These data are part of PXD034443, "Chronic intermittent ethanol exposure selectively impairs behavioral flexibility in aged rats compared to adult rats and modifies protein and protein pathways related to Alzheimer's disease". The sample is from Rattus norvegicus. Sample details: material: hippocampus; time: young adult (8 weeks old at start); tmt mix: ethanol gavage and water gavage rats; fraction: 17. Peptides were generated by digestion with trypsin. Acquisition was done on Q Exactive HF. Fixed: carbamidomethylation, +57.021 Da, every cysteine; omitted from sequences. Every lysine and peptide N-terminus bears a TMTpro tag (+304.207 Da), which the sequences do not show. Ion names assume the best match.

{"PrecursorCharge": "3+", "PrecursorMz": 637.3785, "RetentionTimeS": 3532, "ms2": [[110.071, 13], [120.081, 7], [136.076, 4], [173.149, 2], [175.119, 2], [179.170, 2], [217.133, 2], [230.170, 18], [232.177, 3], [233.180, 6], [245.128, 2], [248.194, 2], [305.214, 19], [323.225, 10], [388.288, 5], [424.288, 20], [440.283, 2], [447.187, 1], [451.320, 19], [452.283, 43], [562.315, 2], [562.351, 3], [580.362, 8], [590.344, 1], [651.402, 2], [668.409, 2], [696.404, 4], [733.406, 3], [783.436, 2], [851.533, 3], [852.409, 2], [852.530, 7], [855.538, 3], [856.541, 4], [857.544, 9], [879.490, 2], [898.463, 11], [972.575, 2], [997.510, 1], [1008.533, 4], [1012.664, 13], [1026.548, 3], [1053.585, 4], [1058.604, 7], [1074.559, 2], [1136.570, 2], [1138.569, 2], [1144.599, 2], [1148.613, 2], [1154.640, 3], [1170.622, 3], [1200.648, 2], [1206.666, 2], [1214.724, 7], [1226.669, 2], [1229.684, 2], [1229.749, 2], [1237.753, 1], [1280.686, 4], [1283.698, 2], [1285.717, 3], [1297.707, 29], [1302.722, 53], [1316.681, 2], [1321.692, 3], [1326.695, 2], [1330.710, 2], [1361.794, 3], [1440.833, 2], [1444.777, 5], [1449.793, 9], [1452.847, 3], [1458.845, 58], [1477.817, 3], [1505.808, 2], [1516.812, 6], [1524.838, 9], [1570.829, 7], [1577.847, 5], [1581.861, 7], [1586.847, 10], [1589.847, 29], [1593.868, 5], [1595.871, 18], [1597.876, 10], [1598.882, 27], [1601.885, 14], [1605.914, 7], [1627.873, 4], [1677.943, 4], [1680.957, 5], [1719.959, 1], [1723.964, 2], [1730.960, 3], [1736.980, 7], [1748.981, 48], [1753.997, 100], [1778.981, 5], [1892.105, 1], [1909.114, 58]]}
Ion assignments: 451.320 (y1 +K); 580.362 (y2 +E); 1012.664 (y3 +K); 1214.724 (y5 +SD); 1361.794 (y6 +F); 1458.845 (y7 +P); 452.283 (b1 +F); 696.404 (b3 +PF); 783.436 (b4 +S); 898.463 (b5 +D); 562.351 (y2-H2O); 1440.833 (y7-H2O); 424.288 (a1); 668.409 (a3); 447.187 (int(PFSD)); 879.490 (int(PFSDK)); 1008.533 (int(PFSDKE)); 120.081 (immonium F); 305.214 (cleaved tag)
Suggested sequence: FPFSDKEK 99%
Mods: only the fixed ones | Monoisotopic mass: 1909.1131 Da | Mass error: +0.3 ppm | Protein match: Inositol 1,4,5-trisphosphate-gated calcium channel ITPR1 (Itpr1, P29994) | Position in protein: 852-859 | Measured neutral mass: 1909.114 Da | Order not fixed by the main ion series: none